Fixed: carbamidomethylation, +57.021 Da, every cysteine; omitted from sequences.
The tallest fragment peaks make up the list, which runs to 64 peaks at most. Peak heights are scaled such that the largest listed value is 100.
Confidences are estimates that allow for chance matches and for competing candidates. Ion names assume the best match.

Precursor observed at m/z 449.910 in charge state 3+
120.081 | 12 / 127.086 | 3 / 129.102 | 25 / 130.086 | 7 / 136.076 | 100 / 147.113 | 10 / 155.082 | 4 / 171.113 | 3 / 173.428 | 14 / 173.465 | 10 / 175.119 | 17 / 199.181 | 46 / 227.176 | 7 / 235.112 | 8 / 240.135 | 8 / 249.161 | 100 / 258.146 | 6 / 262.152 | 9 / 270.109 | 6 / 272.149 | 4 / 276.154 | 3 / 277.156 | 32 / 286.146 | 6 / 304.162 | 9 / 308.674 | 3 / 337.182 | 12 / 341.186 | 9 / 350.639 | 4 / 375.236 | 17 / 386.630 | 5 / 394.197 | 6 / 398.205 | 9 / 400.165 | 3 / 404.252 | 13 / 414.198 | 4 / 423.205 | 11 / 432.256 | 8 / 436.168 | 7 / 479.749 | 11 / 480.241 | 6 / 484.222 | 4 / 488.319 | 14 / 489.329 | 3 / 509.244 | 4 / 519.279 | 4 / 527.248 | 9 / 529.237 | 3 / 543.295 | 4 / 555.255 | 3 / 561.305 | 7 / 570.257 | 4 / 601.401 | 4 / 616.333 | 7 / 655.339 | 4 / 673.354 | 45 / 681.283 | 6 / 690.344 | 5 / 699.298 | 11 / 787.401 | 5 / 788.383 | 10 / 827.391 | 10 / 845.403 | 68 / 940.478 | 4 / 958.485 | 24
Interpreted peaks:
127.086	int GP-CO
129.102	y1-H2O
130.086	y1-NH3
136.076	Imm-Y
147.113	y1
155.082	int GP
171.113	int IG
199.181	int II-CO
227.176	int II
249.161	a2
258.146	y2-H2O
270.109	int DGP
276.154	y2
277.156	b2
308.674	y5^2
337.182	y6^2
341.186	int PDK
398.205	int GPDK
404.252	y3
414.198	y8-H2O^2
423.205	y8^2
479.749	y9^2
519.279	y4
616.333	y5
655.339	y6-H2O
673.354	y6
788.383	y7
827.391	y8-H2O
845.403	y8
940.478	y9-H2O
958.485	y9
Best hit: LYIIGDGPDKEK - 0.99
PTMs: none | Elemental formula: C61H98N14O20 | Calculated monoisotopic mass: 1346.7082 Da | Matched intensity: 71% | Cleavages seen: 10 of 11 | Species: Fusobacterium nucleatum | Order not fixed by the main ion series: L1-Y2

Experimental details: The biological source of the sample is Fusobacterium nucleatum subsp. nucleatum ATCC 23726. Proteins alkylated, acetone precipitated and trypsin digested; peptides desalted and analysed by nano LC-MS/MS on an Orbitrap Fusion with PicoView ion source. Conditions of this sample: strain: ATCC 23726. Enzyme used for proteolysis: trypsin. Instrument: Orbitrap Fusion, HCD.